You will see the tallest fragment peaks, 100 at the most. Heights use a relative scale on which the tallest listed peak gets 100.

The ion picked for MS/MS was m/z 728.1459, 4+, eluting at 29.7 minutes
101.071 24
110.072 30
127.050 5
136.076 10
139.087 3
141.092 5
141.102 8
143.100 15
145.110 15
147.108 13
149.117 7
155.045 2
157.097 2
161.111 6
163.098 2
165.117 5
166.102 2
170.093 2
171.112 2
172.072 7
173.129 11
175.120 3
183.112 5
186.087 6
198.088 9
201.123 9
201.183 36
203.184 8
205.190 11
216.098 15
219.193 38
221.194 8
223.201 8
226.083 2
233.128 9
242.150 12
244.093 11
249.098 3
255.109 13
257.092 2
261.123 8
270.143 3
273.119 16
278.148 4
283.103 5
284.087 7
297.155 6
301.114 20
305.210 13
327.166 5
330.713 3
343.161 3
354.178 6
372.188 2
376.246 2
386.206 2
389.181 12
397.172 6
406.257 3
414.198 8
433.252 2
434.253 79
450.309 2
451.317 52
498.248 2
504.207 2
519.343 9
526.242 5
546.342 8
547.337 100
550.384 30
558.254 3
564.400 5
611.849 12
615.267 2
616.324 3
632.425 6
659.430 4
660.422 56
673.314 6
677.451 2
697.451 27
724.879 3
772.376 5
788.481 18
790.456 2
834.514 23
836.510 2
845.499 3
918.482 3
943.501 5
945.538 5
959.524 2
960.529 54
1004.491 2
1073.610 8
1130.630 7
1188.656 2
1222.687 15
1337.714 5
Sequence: (itraq8)-EILQGDLGNTVQDPYQHFVK(itraq8)
Estimated confidence: 0.99
Formula: C117[13C]14H205N33[15N]2O39
Monoisotopic mass: 2908.5544 Da
Precursor error: +0.0 ppm
Explained intensity: 72%
Bonds covered: 14 of 19
Measured neutral mass: 2908.554 Da
Fragment annotation:
* 451.317 = y1
* 550.384 = y2
* 697.451 = y3
* 834.514 = y4
* 1222.687 = y7
* 611.849 = y7++
* 1337.714 = y8
* 434.253 = b1
* 547.337 = b2
* 660.422 = b3
* 788.481 = b4
* 845.499 = b5
* 960.529 = b6
* 1073.610 = b7
* 1130.630 = b8
* 945.538 = y5-NH3
* 724.879 = y9-NH3++
* 943.501 = b6-NH3
* 406.257 = a1
* 519.343 = a2
* 632.425 = a3
* 171.112 = LG internal
* 172.072 = GN internal
* 173.129 = TV-CO internal
* 183.112 = TV-H2O internal
* 186.087 = QG internal
* 198.088 = NT-H2O internal
* 201.123 = TV internal
* 216.098 = NT internal
* 233.128 = PY-CO internal
* 242.150 = LQ internal
* 244.093 = QD internal
* 255.109 = GNT-H2O internal
* 261.123 = PY internal
* 273.119 = GNT internal
* 301.114 = QGD internal
* 343.161 = VQD internal
* 372.188 = GNTV internal
* 389.181 = PYQ internal
* 414.198 = LQGD internal
* 504.207 = QDPY internal
* 526.242 = PYQH internal
* 772.376 = PYQHFV internal
* 101.071 = immonium Q
* 110.072 = immonium H
* 136.076 = immonium Y
* 305.210 = cleaved tag

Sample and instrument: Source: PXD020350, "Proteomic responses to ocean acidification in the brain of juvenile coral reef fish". The origin of the sample is Acanthochromis polyacanthus. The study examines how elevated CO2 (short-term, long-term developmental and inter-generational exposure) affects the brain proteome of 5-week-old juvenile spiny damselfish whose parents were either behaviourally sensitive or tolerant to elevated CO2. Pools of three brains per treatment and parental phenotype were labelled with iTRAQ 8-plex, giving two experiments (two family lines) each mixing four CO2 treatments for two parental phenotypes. The sample: material: whole brain; time: juvenile, 5 weeks old; extract: protein, tryptic peptides, SCX fractionated; mixed channels: control and elevated CO2 (short-term, long-term, inter-generational) for sensitive and tolerant parental phenotypes. The proteins were cleaved with trypsin. Instrument of acquisition: Q Exactive HF.